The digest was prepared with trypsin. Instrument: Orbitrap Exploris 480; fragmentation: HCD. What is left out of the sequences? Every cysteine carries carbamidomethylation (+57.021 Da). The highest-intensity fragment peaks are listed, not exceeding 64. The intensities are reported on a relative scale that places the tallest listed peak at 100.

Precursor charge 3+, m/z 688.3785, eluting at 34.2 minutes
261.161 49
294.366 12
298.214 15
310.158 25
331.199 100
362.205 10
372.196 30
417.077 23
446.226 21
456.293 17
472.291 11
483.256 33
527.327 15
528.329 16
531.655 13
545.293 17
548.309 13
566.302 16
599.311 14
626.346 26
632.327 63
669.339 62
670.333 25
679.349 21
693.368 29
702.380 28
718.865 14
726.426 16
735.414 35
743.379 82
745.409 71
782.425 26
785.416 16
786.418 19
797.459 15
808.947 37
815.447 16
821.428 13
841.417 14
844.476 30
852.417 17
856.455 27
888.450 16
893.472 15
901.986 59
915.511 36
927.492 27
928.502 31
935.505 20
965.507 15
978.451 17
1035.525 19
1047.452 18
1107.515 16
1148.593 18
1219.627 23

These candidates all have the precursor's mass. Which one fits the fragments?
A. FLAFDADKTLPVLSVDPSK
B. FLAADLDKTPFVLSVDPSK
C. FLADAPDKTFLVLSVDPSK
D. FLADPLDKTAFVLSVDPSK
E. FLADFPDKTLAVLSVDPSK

FLADFPDKTLAVLSVDPSK, listed as E. Number of matched b and y ions: 10 for A, 9 for B, 10 for C, 10 for D and 14 for E.

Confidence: 90%
Fragment matches:
261.161,b2
331.199,y3
446.226,y4
545.293,y5
632.327,y6
735.414,y14^2
745.409,y7
808.947,y15^2
844.476,y8
893.472,y17-NH3^2
901.986,y17^2
915.511,y9
1035.525,b9
1148.593,b10
1219.627,b11